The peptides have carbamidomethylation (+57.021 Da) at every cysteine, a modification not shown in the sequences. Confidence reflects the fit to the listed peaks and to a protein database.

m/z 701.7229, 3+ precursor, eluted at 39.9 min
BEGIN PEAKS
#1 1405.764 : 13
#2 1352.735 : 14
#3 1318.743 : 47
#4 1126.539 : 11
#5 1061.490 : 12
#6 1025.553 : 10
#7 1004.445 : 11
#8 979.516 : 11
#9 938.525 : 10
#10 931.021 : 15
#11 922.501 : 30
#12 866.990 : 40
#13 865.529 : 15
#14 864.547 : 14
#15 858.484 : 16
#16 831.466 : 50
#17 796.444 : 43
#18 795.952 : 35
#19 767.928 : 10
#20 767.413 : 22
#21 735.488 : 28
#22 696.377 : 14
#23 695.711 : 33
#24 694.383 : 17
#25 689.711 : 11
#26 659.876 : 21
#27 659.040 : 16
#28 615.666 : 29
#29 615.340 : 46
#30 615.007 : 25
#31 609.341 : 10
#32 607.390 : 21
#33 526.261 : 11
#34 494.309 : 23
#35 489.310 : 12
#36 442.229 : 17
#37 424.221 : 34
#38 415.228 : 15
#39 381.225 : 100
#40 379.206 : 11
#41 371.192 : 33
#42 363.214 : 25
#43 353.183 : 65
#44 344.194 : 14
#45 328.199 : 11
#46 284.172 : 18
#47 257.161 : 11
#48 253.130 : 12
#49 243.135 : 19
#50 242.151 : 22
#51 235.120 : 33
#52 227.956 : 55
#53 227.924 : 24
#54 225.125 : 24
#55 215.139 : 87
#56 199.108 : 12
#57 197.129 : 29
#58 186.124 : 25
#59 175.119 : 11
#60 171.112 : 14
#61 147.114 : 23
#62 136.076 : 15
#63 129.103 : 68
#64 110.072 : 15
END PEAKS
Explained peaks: 381.225 (y3+), 215.139 (a2+), 129.103 (y1-H2O+), 353.183 (b3-H2O+), 831.466 (y15++), 1318.743 (y11+), 866.990 (y16++), 795.952 (y14++), 424.221 (b4-H2O+), 371.192 (b3+), 235.120 (internal-PH), 695.711 (prec-H2O+++), 922.501 (y17-NH3++), 735.488 (y6+), 363.214 (y3-H2O+), 186.124 (internal-GK), 225.125 (b2-H2O+), 494.309 (y4+), 147.114 (y1+), 767.413 (b8-H2O+), 242.151 (internal-LQ), 607.390 (y5+), 659.876 (y11++), 243.135 (b2+), 284.172 (y2+), 694.383 (y12-H2O++), 442.229 (b4+), 858.484 (y16-NH3++), 931.021 (y17++), 110.072 (imm(H)), 344.194 (internal-AGKS), 864.547 (y7+), 1405.764 (y12+), 489.310 (y8++), 1126.539 (b11+), 257.161 (internal-AGK), 328.199 (internal-AAGK)
Possible sequences:
1) ELQAAGKSPEDLEKLLPHK, probability 0.99
PTMs: none
Theoretical neutral mass: 2102.1372 Da
Matched intensity: 69%
Order not fixed by the main ion series: E1-L2, G6-K7, P9-D11

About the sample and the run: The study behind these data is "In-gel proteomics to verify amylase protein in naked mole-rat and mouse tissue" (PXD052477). Species listed for the study: Mus musculus and Heterocephalus glaber. The protease used was trypsin. Run on Orbitrap Exploris 480, fragmented with HCD.